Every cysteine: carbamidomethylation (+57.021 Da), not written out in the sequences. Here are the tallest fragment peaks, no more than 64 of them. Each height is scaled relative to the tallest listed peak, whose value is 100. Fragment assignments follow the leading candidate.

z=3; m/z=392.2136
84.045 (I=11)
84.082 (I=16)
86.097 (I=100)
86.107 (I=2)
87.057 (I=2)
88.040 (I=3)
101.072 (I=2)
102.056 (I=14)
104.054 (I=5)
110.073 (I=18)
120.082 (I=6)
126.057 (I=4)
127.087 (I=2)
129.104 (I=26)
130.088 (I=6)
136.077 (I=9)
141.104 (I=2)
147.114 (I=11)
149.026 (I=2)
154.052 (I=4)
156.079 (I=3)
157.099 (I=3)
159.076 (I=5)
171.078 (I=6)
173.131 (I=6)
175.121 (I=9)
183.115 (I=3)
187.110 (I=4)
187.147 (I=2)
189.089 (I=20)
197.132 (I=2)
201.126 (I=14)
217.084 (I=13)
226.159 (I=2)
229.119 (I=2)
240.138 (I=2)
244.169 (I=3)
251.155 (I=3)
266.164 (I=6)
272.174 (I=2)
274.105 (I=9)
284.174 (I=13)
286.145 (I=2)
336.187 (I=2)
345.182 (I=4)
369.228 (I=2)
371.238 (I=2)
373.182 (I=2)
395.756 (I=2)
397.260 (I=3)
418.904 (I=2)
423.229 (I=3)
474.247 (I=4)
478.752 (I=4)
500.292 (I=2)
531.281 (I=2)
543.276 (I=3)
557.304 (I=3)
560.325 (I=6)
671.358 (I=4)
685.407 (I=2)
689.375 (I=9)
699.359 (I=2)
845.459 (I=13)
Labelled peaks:
- y1, 147.114
- y2, 284.174
- y3, 397.260
- y4, 560.325
- y5, 689.375
- y7, 845.459
- y7++, 423.229
- b2, 201.126
- y1-H2O, 129.104
- y1-NH3, 130.088
- y2-H2O, 266.164
- y5-H2O, 671.358
- y5-H2O++, 336.187
- y8-H2O++, 478.752
- b2-H2O, 183.115
- a2, 173.131
- int(GV), 157.099
- int(SE-CO), 189.089
- int(SE), 217.084
- int(VE), 229.119
- int(IH), 251.155
- int(SEG), 274.105
- int(EGV), 286.145
- imm E-H2O, 84.045
- imm K-NH3, 84.082
- imm L/I, 86.097
- imm E, 102.056
- imm H, 110.073
- imm Y, 136.077
Best hit: ISEGVEYIHK (confidence 99%)
Modifications: none
Elemental formula: C53H83N13O17
Theoretical neutral mass: 1173.6030 Da
Error: +13.6 ppm
Intensity explained: 77%
Cleavages seen: 7 of 9
Species: Homo sapiens
Measured neutral mass: 1173.619 Da

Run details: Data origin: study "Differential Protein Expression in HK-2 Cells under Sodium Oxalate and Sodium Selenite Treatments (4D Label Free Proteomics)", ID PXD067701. organism=Homo sapiens. Sample details: strain: HK-2; material: cells. Digestion enzyme: trypsin. The spectra come from Q Exactive, and fragmentation was by HCD.